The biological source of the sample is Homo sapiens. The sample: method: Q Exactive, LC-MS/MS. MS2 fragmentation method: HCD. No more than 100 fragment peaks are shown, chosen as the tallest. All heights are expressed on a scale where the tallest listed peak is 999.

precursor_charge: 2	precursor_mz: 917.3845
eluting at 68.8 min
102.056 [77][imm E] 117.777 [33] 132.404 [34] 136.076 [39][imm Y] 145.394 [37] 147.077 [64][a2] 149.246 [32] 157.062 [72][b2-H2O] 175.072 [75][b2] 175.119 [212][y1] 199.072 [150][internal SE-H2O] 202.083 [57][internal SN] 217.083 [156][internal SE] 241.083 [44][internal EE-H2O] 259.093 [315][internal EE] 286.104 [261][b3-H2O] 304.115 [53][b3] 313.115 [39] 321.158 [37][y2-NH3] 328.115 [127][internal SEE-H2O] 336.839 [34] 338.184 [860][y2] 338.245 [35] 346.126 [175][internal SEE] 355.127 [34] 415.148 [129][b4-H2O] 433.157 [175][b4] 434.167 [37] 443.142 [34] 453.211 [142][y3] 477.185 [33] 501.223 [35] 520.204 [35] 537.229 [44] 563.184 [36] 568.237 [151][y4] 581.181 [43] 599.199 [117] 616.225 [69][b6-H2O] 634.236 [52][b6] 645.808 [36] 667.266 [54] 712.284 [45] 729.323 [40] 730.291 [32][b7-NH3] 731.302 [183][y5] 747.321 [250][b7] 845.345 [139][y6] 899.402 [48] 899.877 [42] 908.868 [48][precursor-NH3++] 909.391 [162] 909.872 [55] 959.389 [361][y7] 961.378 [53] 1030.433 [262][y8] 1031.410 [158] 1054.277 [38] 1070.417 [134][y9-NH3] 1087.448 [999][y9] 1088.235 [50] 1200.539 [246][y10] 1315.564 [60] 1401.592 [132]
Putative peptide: SSEESNLGANNYDDYR (99%)
PTMs: none; Elemental formula: C74H108N22O33; Calculated mass: 1832.7449 Da; Organism: Homo sapiens; Precursor neutral mass: 1832.754 Da; Residues the ladder does not order: S5-N6